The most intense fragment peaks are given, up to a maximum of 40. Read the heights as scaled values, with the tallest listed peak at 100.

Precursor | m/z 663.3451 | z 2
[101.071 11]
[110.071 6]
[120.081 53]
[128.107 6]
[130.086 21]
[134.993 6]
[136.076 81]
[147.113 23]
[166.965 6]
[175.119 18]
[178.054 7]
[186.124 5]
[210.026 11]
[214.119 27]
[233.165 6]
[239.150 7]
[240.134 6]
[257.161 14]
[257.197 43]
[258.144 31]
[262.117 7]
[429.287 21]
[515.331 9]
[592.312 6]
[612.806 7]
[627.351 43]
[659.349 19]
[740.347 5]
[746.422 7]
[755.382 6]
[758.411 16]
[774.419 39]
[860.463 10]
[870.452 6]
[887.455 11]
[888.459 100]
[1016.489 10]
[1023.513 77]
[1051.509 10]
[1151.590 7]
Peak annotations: 147.113 -> y1, 627.351 -> b5, 774.419 -> b6, 888.459 -> b7, 1051.509 -> b8, 130.086 -> y1-NH3, 257.161 -> y2-H2O, 258.144 -> y2-NH3, 870.452 -> b7-H2O, 128.107 -> a1, 746.422 -> a6, 860.463 -> a7, 262.117 -> internal FN, 101.071 -> Q immonium, 120.081 -> F immonium, 136.076 -> Y immonium
Leading candidate: (ac)-LRDSLFNYQK
Reliability: 0.75
Precursor neutral mass: 1324.676 Da

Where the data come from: Protease for the digest: trypsin. Tandem mass spectra were obtained on Q Exactive HF.